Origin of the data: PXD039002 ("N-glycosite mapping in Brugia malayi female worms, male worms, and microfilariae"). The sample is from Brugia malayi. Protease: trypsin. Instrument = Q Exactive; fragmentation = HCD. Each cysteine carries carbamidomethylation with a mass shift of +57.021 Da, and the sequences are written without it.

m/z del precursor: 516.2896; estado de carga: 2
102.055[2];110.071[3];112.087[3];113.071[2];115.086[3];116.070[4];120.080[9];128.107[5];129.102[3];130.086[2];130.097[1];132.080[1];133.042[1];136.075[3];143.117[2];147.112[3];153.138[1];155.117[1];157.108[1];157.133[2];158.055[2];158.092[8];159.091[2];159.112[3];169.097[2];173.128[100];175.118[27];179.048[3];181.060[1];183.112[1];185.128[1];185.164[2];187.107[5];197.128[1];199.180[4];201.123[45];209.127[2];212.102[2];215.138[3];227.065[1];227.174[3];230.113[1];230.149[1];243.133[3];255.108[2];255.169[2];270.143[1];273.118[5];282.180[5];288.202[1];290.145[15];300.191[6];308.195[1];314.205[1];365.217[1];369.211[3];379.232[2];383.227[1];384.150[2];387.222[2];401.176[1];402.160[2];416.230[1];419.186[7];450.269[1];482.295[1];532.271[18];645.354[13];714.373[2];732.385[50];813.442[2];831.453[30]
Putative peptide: SLVSLLEDR
Probability: 99%
Competing matches: none
PTMs: none | Share of listed intensity explained: 82% | Cleavages seen: 7 of 8 | From protein: Api5-prov protein, putative (Bm10134, A0A0H5S7N7) | Position in protein: 66-74 | Taxon: Brugia malayi | Observed mass: 1030.565 Da
Explained peaks: 102.06 [immonium E] | 112.09 [immonium R-NH3] | 157.11 [y1-H2O] | 158.09 [y1-NH3] | 159.11 [VS-CO internal] | 169.10 [VS-H2O internal] | 173.13 [a2] | 175.12 [y1] | 183.11 [b2-H2O] | 187.11 [VS internal] | 199.18 [LL-CO internal] | 201.12 [b2] | 215.14 [LE-CO internal] | 227.17 [LL internal] | 243.13 [LE internal] | 273.12 [y2-NH3] | 282.18 [b3-H2O] | 290.15 [y2] | 300.19 [b3] | 314.21 [SLL internal] | 369.21 [b4-H2O] | 387.22 [b4] | 401.18 [y3-H2O] | 402.16 [y3-NH3] | 416.23 [y7++] | 419.19 [y3] | 482.30 [b5-H2O] | 532.27 [y4] | 645.35 [y5] | 714.37 [y6-H2O] | 732.39 [y6] | 813.44 [y7-H2O] | 831.45 [y7]